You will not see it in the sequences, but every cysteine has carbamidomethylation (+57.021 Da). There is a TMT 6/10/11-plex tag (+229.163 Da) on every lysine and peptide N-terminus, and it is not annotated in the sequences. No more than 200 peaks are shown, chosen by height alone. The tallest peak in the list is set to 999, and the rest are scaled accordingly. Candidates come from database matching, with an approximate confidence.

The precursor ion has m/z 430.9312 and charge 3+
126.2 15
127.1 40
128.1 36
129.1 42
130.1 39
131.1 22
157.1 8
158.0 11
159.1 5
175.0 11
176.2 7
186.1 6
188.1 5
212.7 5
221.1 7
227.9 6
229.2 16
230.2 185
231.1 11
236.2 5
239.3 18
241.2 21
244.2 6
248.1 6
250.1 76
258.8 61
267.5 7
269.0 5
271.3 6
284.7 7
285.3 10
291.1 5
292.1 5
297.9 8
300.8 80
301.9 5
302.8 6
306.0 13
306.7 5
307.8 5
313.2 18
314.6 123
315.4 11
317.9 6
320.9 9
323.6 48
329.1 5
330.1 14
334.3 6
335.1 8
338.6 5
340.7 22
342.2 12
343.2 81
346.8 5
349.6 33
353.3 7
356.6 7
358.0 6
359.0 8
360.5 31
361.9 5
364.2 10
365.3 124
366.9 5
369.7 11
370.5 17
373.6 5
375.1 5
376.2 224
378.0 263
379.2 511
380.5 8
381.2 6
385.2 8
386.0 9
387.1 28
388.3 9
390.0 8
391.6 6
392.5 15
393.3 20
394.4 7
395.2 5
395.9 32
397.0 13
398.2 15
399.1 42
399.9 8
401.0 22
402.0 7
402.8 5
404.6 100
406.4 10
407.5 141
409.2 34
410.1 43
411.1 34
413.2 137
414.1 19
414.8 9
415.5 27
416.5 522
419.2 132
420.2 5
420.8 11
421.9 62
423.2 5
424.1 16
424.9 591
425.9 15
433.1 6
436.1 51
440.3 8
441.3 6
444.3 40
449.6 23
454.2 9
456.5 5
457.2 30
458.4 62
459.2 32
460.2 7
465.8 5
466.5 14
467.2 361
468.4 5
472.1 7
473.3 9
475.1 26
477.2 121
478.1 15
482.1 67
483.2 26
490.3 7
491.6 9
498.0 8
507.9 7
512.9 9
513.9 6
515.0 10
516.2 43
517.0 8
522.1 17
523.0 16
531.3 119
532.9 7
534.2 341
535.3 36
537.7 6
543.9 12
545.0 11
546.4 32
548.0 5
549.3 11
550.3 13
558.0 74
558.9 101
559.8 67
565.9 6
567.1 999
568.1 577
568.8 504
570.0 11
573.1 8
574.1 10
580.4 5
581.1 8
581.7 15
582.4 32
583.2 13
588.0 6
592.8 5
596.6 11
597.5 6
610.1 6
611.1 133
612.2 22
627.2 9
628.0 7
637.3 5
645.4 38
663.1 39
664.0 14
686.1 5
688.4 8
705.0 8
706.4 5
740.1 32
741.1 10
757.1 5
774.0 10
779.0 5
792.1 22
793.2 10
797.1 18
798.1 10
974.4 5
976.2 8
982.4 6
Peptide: LREEGTK
Match confidence: high, 98%
PTMs: only the fixed ones; Monoisotopic mass: 1289.7709 Da; Protein match: Solute carrier family 25 member 36 (Slc25a36, Q922G0); Position in protein: 254-260; Taxon: Mus musculus; Order not fixed by the main ion series: R2-E3
Interpreted peaks:
314.6,b3^2+
343.2,b1
376.2,y1
379.2,b4^2+
407.5,b5^2+
424.9,precursor-H2O^3+
477.2,y2
478.1,y2 iso1
516.2,y3-H2O
517.0,y3-H2O iso1
534.2,y3
535.3,y3 iso1

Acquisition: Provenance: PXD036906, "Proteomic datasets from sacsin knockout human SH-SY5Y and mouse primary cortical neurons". Species sampled: Mus musculus. The peptides result from digestion with trypsin. Precursors were fragmented using CID. Fragments were measured at unit resolution, so match them within 0.5 m/z.